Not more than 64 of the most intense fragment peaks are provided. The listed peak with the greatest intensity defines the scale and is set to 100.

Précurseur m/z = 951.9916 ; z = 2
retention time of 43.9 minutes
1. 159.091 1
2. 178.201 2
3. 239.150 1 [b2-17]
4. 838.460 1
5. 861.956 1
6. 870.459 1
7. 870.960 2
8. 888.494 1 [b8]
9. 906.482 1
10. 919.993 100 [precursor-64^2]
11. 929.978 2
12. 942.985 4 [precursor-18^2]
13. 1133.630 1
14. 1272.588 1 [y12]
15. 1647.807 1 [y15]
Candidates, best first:
  VRVYLGAETTRSM(+15.99)GLAY	60%
  something else	40%
Observed mass: 1901.969 Da

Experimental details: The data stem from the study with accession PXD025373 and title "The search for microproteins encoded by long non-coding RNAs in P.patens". The sample comes from Physcomitrium patens. No protease step here; the peptides were measured undigested. For these measurements the instrument was Q Exactive HF and fragmentation was done by HCD.